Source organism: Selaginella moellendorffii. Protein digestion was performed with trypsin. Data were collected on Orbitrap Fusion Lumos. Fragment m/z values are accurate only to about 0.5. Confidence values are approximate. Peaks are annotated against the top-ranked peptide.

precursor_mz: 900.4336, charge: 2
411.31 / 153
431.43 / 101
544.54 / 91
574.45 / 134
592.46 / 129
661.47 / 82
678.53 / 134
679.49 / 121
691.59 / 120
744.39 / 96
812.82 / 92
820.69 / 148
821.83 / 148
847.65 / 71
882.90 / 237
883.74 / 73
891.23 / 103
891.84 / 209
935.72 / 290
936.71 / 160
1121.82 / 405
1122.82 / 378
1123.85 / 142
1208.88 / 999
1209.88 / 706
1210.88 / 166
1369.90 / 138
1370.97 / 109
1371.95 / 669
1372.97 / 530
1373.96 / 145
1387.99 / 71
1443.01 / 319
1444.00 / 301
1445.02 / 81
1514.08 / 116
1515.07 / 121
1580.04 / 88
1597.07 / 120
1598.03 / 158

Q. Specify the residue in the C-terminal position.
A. K (lysine).

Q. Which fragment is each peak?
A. 431.43 (y4), 544.54 (y5 +L), 691.59 (y6 +F), 820.69 (y7 +E), 935.72 (y8 +D), 1121.82 (y9 +W), 1208.88 (y10 +S), 1371.95 (y11 +Y), 1443.01 (y12 +A), 1514.08 (y13 +A), 821.83 (y15^2 +GA), 592.46 (b7), 1369.90 (b13), 1597.07 (b15 +NL), 812.82 (y15-H2O^2), 411.31 (b6-H2O), 574.45 (b7-H2O), 661.47 (b8-H2O), 847.65 (b9-H2O), 1580.04 (b15-NH3), 891.84 (parent-H2O^2), 936.71 (y8 iso1), 1209.88 (y10 iso1), 1370.97 (b13 iso1), 1372.97 (y11 iso1), 1444.00 (y12 iso1), 1515.07 (y13 iso1)

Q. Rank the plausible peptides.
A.
* SAGAAAYSWDEFLNLGK (confidence 99%)

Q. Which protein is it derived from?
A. Long-chain-fatty-acid--CoA ligase (SELMODRAFT_99821, D8RRN3), residues 194 to 210; the same sequence is also encoded elsewhere (other genes: 1).

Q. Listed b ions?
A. b7, b13 and b15.